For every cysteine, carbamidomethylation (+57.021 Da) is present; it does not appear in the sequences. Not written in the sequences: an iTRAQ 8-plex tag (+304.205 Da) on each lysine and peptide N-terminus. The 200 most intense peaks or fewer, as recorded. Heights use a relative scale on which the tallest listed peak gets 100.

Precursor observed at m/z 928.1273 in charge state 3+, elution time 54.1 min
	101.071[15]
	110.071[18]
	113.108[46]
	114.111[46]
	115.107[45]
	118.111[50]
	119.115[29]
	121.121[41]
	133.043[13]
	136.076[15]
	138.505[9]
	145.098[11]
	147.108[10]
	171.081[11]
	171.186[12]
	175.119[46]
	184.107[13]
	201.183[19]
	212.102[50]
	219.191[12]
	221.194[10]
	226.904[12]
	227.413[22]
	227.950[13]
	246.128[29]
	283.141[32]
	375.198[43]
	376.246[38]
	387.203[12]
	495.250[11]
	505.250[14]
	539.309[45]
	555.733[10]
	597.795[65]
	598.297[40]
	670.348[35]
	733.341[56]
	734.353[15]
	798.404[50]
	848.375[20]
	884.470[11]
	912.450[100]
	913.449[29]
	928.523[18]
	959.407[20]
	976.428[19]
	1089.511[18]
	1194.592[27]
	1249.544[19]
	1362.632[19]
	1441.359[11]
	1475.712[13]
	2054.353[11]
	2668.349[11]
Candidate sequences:
1. AYMQNPNAIILCIQDGSVDAER (confidence 99%)
Share of listed intensity explained: 71%
Bond coverage: 15 of 21
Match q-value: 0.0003
Measured neutral mass: 2781.360 Da
Fragment matches:
mz,ion
175.119,y1
375.198,y3
733.341,y7
848.375,y8
976.428,y9
1089.511,y10
1249.544,y11
1362.632,y12
1475.712,y13
376.246,b1
539.309,b2
670.348,b3
798.404,b4
912.450,b5
1194.592,b8
959.407,y9-NH3
184.107,int. NP-CO
212.102,int. NP
283.141,int. PNA
387.203,int. ILC
101.071,immonium Q
133.043,immonium C(cam)
136.076,immonium Y
113.108,tag reporter
114.111,tag reporter
115.107,tag reporter
118.111,tag reporter
119.115,tag reporter
121.121,tag reporter
913.449,b5 iso1

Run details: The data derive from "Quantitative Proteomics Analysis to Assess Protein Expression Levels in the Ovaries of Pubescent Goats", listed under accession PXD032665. Species sampled: Capra hircus. Sample details: strain: Anhui white goat; material: ovary; itraq mix: prepubertal and pubertal ovaries. Cleavage enzyme: trypsin. Run on Q Exactive HF.